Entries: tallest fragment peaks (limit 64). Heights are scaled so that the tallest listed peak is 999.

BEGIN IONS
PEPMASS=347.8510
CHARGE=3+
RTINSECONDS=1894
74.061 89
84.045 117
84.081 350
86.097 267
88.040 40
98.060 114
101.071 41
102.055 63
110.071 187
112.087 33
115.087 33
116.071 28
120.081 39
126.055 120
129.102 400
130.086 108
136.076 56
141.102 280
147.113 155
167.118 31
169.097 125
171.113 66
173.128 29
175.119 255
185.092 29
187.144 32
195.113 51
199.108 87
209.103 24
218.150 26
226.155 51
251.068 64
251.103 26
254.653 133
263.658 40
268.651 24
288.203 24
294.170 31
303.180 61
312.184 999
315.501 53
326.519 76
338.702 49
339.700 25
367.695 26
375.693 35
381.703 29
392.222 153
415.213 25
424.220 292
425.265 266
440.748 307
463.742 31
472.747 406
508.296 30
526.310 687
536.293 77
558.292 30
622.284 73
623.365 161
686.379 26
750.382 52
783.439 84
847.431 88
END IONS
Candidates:
1. PPPKEQM[Oxidation]AK	near certain
Chemical formula: C45H76N12O14S | Observed mass: 1040.531 Da | Residues whose order the peaks leave open: E5-M7
Assigned peaks: 472.747: y8(2+), 129.102: y1-H2O, 84.081: imm K-NH3, 440.748: y8-CH4SO(2+), 424.220: y7(2+), 147.113: y1, 392.222: y7-CH4SO(2+), 84.045: imm E-H2O, 130.086: y1-NH3, 74.061: y1(2+), 847.431: y7, 783.439: y7-CH4SO, 326.519: precursor-CH4SO(3+), 622.284: y5, 102.055: imm E, 315.501: y8(3+), 750.382: y6, 195.113: b2, 101.071: imm Q, 375.693: y6(2+), 463.742: y8-H2O(2+), 167.118: a2, 686.379: y6-CH4SO, 218.150: y2, 415.213: y7-H2O(2+)

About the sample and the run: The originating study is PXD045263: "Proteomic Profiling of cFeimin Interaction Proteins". Source species: Homo sapiens. Proteolytic enzyme: trypsin. The mass spectrometer used was Orbitrap Fusion, with HCD as the fragmentation method.